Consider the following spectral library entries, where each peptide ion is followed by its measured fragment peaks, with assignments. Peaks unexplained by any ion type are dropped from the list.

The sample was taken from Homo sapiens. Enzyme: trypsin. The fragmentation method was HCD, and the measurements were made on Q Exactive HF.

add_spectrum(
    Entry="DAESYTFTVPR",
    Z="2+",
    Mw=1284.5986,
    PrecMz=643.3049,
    mz=np.array([120.081, 136.076, 159.077, 175.119, 187.071, 199.072, 217.082, 255.145, 272.172, 316.114, 371.240, 385.136, 472.289, 619.356, 720.404, 883.468, 970.499, 1099.540]),
    intensity=np.array([0.30, 1.00, 0.57, 0.12, 0.50, 0.09, 0.12, 0.19, 0.35, 0.14, 0.09, 0.09, 0.22, 0.32, 0.58, 0.32, 0.52, 0.12]),
    annotation=["immonium F", "immonium Y", "a2", "y1", "b2", "internal ES-H2O", "internal ES", "y2-NH3", "y2", "b3", "y3", "b4-H2O", "y4", "y5", "y6", "y7", "y8", "y9"]
)
Confidence in the match: probable

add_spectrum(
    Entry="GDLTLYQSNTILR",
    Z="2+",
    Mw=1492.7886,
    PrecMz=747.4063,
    mz=np.array([136.076, 173.055, 175.119, 187.144, 197.128, 215.140, 286.140, 288.203, 369.177, 387.187, 482.260, 616.379, 703.411, 814.444, 831.469, 976.519, 977.507, 994.532, 1090.590, 1107.616, 1208.661]),
    intensity=np.array([0.18, 0.07, 0.23, 0.19, 0.19, 0.20, 0.18, 0.11, 0.34, 0.17, 0.13, 0.06, 0.38, 0.11, 0.54, 0.06, 0.09, 1.00, 0.06, 0.31, 0.13]),
    annotation=["immonium Y", "b2", "y1", "internal LT-CO", "internal LT-H2O", "internal LT", "b3", "y2", "b4-H2O", "b4", "b5-H2O", "y5", "y6", "y7-NH3", "y7", "y8-H2O", "y8-NH3", "y8", "y9-NH3", "y9", "y10"]
)
Confidence in the match: secure